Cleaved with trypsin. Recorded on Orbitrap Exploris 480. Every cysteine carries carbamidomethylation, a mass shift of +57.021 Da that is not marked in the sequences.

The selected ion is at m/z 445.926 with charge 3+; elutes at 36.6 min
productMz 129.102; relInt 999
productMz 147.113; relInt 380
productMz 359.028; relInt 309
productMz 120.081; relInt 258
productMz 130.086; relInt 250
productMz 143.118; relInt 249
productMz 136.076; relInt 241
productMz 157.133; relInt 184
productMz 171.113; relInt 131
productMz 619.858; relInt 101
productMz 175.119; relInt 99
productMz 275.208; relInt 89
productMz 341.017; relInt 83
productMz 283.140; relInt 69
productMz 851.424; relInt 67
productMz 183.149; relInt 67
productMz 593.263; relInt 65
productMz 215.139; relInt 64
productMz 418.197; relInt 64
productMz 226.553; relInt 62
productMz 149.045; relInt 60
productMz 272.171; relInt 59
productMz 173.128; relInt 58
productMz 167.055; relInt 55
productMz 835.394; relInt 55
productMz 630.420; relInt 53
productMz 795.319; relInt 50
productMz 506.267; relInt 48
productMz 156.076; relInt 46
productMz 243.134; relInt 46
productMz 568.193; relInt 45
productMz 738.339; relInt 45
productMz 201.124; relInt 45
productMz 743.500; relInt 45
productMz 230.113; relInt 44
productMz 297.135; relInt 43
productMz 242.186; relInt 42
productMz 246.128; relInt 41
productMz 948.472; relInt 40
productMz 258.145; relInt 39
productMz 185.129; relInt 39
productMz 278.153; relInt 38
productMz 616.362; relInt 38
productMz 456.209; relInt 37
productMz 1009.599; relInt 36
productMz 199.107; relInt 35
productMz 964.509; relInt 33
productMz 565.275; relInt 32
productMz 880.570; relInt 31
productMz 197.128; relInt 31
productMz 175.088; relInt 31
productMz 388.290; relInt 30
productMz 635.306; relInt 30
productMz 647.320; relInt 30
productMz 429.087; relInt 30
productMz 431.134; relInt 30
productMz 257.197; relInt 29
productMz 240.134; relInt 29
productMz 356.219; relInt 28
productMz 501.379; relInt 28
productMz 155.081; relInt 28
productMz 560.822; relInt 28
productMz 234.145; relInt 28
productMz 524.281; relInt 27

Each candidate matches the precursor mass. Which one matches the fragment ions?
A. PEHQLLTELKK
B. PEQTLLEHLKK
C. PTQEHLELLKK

Answer C: PTQEHLELLKK. Matching the b and y ions to the spectrum gives 5 for A, 7 for B and 16 for C.

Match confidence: firm, 99%
Ion assignments: 129.102 -> y1-H2O | 130.086 -> y1-NH3 | 147.113 -> y1 | 171.113 -> a2 | 199.107 -> b2 | 257.197 -> y2-H2O | 275.208 -> y2 | 297.135 -> b5 2+ | 356.219 -> LEL internal | 388.290 -> y3 | 418.197 -> b7 2+ | 456.209 -> b4 | 501.379 -> y4 | 560.822 -> y9-NH3 2+ | 565.275 -> a5 | 593.263 -> b5 | 619.858 -> y10 2+ | 630.420 -> y5 | 743.500 -> y6 | 835.394 -> b7 | 880.570 -> y7 | 948.472 -> b8 | 1009.599 -> y8